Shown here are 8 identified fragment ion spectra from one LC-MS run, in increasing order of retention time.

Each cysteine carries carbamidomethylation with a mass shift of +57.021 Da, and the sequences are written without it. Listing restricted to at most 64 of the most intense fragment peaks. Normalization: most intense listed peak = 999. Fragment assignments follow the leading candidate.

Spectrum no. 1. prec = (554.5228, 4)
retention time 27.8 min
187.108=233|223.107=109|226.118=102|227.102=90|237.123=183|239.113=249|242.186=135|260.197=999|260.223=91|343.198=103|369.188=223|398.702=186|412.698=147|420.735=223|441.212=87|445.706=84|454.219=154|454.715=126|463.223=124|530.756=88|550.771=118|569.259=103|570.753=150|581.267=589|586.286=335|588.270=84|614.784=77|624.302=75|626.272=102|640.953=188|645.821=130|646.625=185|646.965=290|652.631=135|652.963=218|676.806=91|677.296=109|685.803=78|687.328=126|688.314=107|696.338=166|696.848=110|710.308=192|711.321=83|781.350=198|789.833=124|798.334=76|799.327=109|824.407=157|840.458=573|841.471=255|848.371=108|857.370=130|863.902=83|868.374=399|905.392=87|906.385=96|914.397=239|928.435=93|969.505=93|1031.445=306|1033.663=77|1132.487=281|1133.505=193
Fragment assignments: y2 +IK (260.197), y7 (840.458), y7^2 (420.735), y8 +E (969.505), y11^2 +YSA (645.821), y12^2 +T (696.338), b3 +KDV (343.198), b5 +QD (586.286), b6 +T (687.328), b7^2 +H (412.698), b8^2 +T (463.223), b10^2 +YS (588.270), b12^2 +AE (688.314), b17^3 (652.631), y2-H2O (242.186), y16-NH3^2 (928.435), b2-H2O (226.118), b2-NH3 (227.102), b5-NH3 (569.259), b8-H2O^2 (454.219), b8-NH3^2 (454.715), b11-H2O^2 (614.784), internal PDR (369.188), internal PDRPD (581.267), b17^3 M+1 (652.963)
ID: KDVQDTHTYSAEPDRPDIK
Posterior probability: 0.99
Competing matches: none close
Modified residues: none
Precursor mass error: +3.1 ppm
Share of listed intensity explained: 47%
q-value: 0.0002
Measured neutral mass: 2214.062 Da

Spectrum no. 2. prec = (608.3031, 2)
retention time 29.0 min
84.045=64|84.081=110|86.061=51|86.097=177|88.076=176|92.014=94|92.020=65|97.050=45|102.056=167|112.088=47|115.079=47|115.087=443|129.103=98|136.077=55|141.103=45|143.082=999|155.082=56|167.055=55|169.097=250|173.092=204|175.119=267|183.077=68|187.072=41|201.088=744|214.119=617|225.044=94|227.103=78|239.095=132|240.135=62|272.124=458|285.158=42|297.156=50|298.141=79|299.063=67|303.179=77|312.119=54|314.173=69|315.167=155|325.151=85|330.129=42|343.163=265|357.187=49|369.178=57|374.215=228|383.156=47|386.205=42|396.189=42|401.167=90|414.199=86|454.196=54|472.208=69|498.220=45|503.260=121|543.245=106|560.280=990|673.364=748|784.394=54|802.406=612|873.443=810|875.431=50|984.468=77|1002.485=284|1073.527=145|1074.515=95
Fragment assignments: y1 +R (175.119), y2 +Q (303.179), y3 +A (374.215), y4 +E (503.260), y5 +G (560.280), y6 +L (673.364), y7 +E (802.406), y8 +A (873.443), y9 +E (1002.485), y10 +A (1073.527), b2 +AA (143.082), b3 +A (214.119), b4 +E (343.163), b5 +A (414.199), b6 +E (543.245), y3-NH3 (357.187), y7-H2O (784.394), y9-H2O (984.468), b4-H2O (325.151), b5-H2O (396.189), a2 (115.087), a4 (315.167), a5 (386.205), internal AE-CO (173.092), internal AE-H2O (183.077), internal GE (187.072), internal AE (201.088), internal AAE (272.124), internal EAE-H2O (312.119), internal AEL (314.173), internal EAE (330.129), internal AEAE (401.167), imm E-H2O (84.045), imm L/I (86.097), imm E (102.056), imm R-NH3 (112.088)
ID: AAAEAELGEAQR
Posterior probability: 0.99
Competing matches: none close
Modified residues: none
Precursor mass error: +2.1 ppm
Share of listed intensity explained: 81%
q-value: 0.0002
Measured neutral mass: 1214.592 Da

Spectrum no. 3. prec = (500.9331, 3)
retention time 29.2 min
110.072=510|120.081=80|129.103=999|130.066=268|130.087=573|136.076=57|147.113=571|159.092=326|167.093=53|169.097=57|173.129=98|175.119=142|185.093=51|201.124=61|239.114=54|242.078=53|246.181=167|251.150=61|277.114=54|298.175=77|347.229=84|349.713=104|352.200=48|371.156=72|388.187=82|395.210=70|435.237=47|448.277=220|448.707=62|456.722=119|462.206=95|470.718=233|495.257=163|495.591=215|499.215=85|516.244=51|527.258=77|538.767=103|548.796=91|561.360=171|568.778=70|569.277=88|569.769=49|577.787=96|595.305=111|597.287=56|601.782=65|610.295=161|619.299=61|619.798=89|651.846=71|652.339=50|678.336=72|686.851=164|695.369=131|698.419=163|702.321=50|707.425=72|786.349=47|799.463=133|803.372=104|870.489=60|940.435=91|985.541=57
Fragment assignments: y1 +K (147.113), y2 +V (246.181), y3 +T (347.229), y4 +T (448.277), y5 +I (561.360), y6 +H (698.419), y6^2 (349.713), y7 +T (799.463), y8 +W (985.541), y12^2 (686.851), b4 (388.187), b5 +Q (516.244), b6 +W (702.321), b7 +T (803.372), b8 +H (940.435), b8^2 (470.718), b9^2 +I (527.258), b10^2 +T (577.787), y1-H2O (129.103), y1-NH3 (130.087), y9-NH3^2 (548.796), y12-NH3^2 (678.336), b2-NH3 (169.097), b4-NH3 (371.156), b5-NH3 (499.215), b7-NH3 (786.349), b8-NH3^2 (462.206), b10-H2O^2 (568.778), b10-NH3^2 (569.277), b11-H2O^2 (619.299), b11-NH3^2 (619.798), prec-NH3^3 (495.257), internal TV-CO (173.129), internal TV (201.124), internal TH (239.114), internal HI (251.150), internal THI (352.200), imm H (110.072), imm W (159.092), prec-NH3^3 M+1 (495.591)
ID: KGSDQWTHITTVK
Posterior probability: 0.99
Competing matches: none close
Modified residues: none
Precursor mass error: +2.8 ppm
Share of listed intensity explained: 76%
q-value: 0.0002
Measured neutral mass: 1499.777 Da

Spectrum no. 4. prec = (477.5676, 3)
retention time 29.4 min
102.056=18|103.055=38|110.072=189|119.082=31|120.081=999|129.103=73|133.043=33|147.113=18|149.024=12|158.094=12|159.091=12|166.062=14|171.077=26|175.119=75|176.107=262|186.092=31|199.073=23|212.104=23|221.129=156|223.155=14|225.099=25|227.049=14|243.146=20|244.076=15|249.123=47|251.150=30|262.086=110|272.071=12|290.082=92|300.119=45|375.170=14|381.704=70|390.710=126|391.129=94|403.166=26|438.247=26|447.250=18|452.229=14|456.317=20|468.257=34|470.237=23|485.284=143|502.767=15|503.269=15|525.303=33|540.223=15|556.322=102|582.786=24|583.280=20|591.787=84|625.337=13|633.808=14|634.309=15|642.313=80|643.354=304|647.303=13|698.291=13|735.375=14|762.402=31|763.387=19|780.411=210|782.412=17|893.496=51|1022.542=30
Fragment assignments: y1 +R (175.119), y4 +PNV (485.284), y4^2 (243.146), y5 +A (556.322), y6 +S (643.354), y7 +H (780.411), y7^2 (390.710), y8 +I (893.496), y8^2 (447.250), y9 +E (1022.542), y10^2 +C (591.787), y11^2 +T (642.313), b2 +FT (249.123), y1-NH3 (158.094), y4-NH3 (468.257), y6-H2O (625.337), y7-H2O (762.402), y7-NH3 (763.387), y7-H2O^2 (381.704), y8-H2O^2 (438.247), y9-H2O^2 (502.767), y10-H2O^2 (582.786), y10-NH3^2 (583.280), a2 (221.129), internal PN (212.104), internal IH-CO (223.155), internal HS (225.099), internal TC-H2O (244.076), internal IH (251.150), internal TC (262.086), internal CE-H2O (272.071), internal CE (290.082), internal TCE (391.129), internal CEI (403.166), internal CEIH (540.223), imm E (102.056), imm H (110.072), imm F (120.081), imm C(cam) (133.043), y9-H2O^2 M+1 (503.269)
ID: FTCEIHSAPNVR
Posterior probability: 0.99
Competing matches: none close
Modified residues: only the fixed ones
Precursor mass error: +2.6 ppm
Share of listed intensity explained: 81%
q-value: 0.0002
Measured neutral mass: 1429.681 Da

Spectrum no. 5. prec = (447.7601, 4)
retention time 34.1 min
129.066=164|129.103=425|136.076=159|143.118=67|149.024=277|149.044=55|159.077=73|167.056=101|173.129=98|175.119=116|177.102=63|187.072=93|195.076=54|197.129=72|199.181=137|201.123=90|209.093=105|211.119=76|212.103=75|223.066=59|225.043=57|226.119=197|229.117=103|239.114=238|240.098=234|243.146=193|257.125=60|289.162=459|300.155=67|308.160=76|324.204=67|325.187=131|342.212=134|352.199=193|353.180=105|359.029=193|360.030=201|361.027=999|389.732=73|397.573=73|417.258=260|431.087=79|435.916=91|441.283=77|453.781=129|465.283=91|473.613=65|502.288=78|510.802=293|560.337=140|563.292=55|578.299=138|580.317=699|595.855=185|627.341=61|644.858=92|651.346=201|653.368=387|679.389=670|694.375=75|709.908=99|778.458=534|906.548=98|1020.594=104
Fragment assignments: y1 +R (175.119), y3 +GG (289.162), y4 +K (417.258), y5 +Y (580.317), y6 +V (679.389), y7 +V (778.458), y7^2 (389.732), y8 +K (906.548), y8^2 (453.781), y9 +N (1020.594), y9^2 (510.802), y10^2 +V (560.337), y11^2 +A (595.855), y11^3 (397.573), y12^2 +D (653.368), y12^3 (435.916), y13^2 +I (709.908), y13^3 (473.613), b2 +QQ (257.125), y5-NH3 (563.292), y9-NH3^2 (502.288), y12-NH3^2 (644.858), b2-H2O (239.114), b2-NH3 (240.098), b3-H2O (352.199), b3-NH3 (353.180), b4-H2O (465.283), b6-H2O (651.346), a3 (342.212), internal DA-CO (159.077), internal DA (187.072), internal ID-CO (201.123), internal ID (229.117), internal NK (243.146), internal IDA (300.155), internal VNKV (441.283), imm Y (136.076)
ID: QQIIDAVNKVVYKGGR
Posterior probability: 0.99
Competing matches: none close
Modified residues: none
Precursor mass error: +3.3 ppm
Share of listed intensity explained: 62%
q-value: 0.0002
Measured neutral mass: 1787.011 Da

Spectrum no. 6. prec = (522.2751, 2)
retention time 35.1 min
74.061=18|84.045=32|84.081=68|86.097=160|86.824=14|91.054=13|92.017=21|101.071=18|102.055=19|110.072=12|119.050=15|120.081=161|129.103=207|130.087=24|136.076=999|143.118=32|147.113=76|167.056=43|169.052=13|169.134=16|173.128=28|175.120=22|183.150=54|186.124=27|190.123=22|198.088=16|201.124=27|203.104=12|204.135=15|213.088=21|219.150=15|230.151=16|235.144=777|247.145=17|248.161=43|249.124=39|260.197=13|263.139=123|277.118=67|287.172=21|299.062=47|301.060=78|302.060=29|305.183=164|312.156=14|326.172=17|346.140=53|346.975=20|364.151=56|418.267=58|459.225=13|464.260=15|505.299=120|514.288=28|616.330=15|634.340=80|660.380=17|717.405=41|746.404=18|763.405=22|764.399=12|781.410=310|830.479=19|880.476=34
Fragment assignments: y1 +K (147.113), y2 +T (248.161), y3 +G (305.183), y4 +I (418.267), y5 +S (505.299), y6 +E (634.340), y7 +F (781.410), y8 +V (880.476), b2 +YV (263.139), y1-H2O (129.103), y1-NH3 (130.087), y2-H2O (230.151), y3-H2O (287.172), y4-NH3^2 (201.124), y6-H2O (616.330), y7-H2O (763.405), a2 (235.144), internal VF-CO (219.150), internal VF (247.145), internal FE-CO (249.124), internal FE (277.118), internal FES-H2O (346.140), internal FES (364.151), imm T (74.061), imm E-H2O (84.045), imm K-NH3 (84.081), imm L/I (86.097), imm E (102.055), imm F (120.081), imm Y (136.076)
ID: YVFESIGTK
Posterior probability: 0.99
Competing matches: none close
Modified residues: none
Precursor mass error: +2.0 ppm
Share of listed intensity explained: 83%
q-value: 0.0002
Protein: Myosin-binding protein C, cardiac-type (A0A481B669)
Protein positions: 251-259
Measured neutral mass: 1042.536 Da

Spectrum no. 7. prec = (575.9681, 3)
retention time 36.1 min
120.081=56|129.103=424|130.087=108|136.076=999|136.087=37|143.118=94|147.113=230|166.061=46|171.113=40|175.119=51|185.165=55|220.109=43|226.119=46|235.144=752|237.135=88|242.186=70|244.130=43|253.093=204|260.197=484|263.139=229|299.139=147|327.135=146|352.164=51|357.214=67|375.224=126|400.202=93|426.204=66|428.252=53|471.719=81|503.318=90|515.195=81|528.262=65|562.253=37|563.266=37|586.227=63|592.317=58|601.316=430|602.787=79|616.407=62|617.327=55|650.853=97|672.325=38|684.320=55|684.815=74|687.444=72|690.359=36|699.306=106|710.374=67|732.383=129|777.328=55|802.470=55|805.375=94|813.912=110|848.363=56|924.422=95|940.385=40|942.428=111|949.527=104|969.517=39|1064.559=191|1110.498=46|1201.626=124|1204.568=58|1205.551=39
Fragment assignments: y1 +K (147.113), y2 +I (260.197), y3 +D (375.224), y4 +K (503.318), y5 +L (616.407), y6 +A (687.444), y7 +D (802.470), y8 +F (949.527), y9 +D (1064.559), y10 +H (1201.626), y10^2 (601.316), y11^2 +V (650.853), y12^2 +Y (732.383), y13^2 +Y (813.912), b2 +VY (263.139), b3 +Y (426.204), b7 (924.422), b9 +DA (1110.498), y1-H2O (129.103), y1-NH3 (130.087), y2-H2O (242.186), y3-H2O (357.214), y10-H2O^2 (592.317), b10-H2O (1205.551), a2 (235.144), internal VH (237.135), internal KD (244.130), internal HD (253.093), internal YY-CO (299.139), internal YY (327.135), internal VHD (352.164), internal YVH (400.202), internal DALK (428.252), internal YYVH (563.266), imm F (120.081), imm Y (136.076)
ID: VYYVHDFDALKDIK
Posterior probability: 0.99
Competing matches: none close
Modified residues: none
Precursor mass error: +3.0 ppm
Share of listed intensity explained: 78%
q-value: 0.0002
Measured neutral mass: 1724.882 Da

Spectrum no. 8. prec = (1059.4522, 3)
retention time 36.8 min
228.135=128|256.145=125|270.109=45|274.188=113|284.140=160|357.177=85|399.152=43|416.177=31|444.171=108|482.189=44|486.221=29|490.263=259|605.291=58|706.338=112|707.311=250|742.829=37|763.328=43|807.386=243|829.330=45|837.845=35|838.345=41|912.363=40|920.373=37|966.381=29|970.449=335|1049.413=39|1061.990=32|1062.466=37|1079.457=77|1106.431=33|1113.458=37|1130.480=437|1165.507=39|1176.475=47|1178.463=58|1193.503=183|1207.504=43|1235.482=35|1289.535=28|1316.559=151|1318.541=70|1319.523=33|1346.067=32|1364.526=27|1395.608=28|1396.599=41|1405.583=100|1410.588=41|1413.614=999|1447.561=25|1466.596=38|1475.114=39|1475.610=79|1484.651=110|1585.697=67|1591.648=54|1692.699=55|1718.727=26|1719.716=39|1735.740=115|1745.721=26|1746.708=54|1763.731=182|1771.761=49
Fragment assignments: y2 +VR (274.188), y4 +SE (490.263), y5 +D (605.291), y6 +T (706.338), y7 +T (807.386), y8 +Y (970.449), y9 +C (1130.480), y10 +W (1316.559), y11 +P (1413.614), y11^2 (707.311), y12 +A (1484.651), y12^2 (742.829), y13 +T (1585.697), y15 +GE (1771.761), y20^2 (1207.504), y22^2 +NY (1346.067), y23^2 +E (1410.588), y24^2 +E (1475.114), b2 +NL (228.135), b3 +E (357.177), b4 +E (486.221), b6 +NY (763.328), b8 +CR (1079.457), b9 +N (1193.503), b11 +PD (1405.583), b13 +GE (1591.648), b14 +T (1692.699), b15 +A (1763.731), y9-NH3 (1113.458), y11-H2O (1395.608), y11-NH3 (1396.599), y24-NH3^2 (1466.596), b9-NH3 (1176.475), b14-H2O^2 (837.845), b14-NH3^2 (838.345), b15-H2O (1745.721), b15-NH3 (1746.708), a9 (1165.507), a15 (1735.740), internal PW-CO (256.145), internal PDG (270.109), internal PW (284.140), internal PDGE (399.152), internal PWC (444.171), y24^2 M+1 (1475.610)
ID: NLEENYCRNPDGETAPWCYTTDSEVR
Posterior probability: 0.99
Competing matches: none close
Modified residues: only the fixed ones
Precursor mass error: +3.2 ppm
Share of listed intensity explained: 88%
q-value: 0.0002
Measured neutral mass: 3175.335 Da

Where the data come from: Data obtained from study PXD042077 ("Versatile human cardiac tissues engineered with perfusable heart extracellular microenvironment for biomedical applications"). The sample derives from Sus scrofa domesticus. Recorded for this sample: material: decellularized heart extracellular matrix hydrogel. For digestion, trypsin was used. How were the spectra acquired? On Q Exactive HF, using HCD.